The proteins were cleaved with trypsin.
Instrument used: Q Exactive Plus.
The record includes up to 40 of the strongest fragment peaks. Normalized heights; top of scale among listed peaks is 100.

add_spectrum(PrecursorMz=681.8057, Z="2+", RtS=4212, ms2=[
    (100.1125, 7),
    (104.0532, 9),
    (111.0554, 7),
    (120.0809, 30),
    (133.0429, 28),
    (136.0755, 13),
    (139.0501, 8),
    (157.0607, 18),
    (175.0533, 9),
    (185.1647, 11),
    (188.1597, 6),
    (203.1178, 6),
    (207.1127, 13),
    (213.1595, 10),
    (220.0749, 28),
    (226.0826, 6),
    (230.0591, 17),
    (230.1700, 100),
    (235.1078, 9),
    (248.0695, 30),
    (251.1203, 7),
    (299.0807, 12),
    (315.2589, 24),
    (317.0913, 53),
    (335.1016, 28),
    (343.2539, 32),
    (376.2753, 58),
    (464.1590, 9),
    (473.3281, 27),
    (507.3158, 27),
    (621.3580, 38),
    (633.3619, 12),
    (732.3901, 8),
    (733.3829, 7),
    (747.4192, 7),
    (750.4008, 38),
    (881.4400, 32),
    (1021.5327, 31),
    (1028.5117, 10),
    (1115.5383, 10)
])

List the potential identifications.
#1 C(cam)SSFMENMK(tmt)	confident, 99%

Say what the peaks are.
  230.1700 whole tag
  376.2753 y1
  317.0913 b3-H2O
  750.4008 y4
  621.3580 y3
  881.4400 y5
  120.0809 immonium F
  248.0695 b2
  335.1016 b3
  220.0749 a2
  133.0429 a1
  507.3158 y2
  230.0591 b2-H2O
  207.1127 internal-SF-CO
  1115.5383 y7
  1028.5117 y6
  104.0532 immonium M
  235.1078 internal-SF
  464.1590 b4-H2O
  732.3901 y4-H2O

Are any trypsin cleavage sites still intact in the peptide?
Missed cleavages: none.